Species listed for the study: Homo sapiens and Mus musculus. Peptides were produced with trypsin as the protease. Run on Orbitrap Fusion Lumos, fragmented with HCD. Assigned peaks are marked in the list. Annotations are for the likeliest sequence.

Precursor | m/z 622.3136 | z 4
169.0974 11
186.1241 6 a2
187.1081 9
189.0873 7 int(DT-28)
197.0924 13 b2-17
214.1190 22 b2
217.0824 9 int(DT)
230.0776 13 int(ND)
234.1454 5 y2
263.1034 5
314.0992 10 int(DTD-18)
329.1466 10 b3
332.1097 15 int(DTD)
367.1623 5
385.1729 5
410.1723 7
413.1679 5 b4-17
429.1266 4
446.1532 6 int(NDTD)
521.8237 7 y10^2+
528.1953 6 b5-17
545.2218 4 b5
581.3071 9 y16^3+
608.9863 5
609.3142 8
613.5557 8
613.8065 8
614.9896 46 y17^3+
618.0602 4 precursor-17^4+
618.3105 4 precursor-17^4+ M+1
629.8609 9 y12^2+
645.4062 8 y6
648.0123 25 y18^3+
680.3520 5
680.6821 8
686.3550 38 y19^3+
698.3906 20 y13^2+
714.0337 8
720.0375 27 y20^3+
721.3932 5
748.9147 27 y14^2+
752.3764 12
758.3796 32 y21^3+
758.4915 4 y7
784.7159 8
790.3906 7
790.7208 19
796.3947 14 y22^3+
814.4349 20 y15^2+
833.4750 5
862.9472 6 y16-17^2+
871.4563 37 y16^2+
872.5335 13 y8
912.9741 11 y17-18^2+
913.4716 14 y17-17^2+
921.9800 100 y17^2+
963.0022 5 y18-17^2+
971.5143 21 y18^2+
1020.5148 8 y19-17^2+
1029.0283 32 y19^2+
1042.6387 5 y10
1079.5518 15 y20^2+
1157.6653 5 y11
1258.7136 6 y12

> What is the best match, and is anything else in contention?
1. VNDTDVTNMTHTDAVNLLRAASK | 0.99

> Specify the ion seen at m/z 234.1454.
That peak, m/z 234.1454, is y2: the last 2 residues (SK), charge 1+.

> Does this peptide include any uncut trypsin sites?
1, namely after R19.

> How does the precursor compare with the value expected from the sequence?
The calculated value is m/z 622.3131, and the resulting error is +0.9 ppm.

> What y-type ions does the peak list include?
y2, y6, y7, y8, y10, y11, y12, y13, y14, y15, y16, y17, y18, y19, y20, y21 and y22.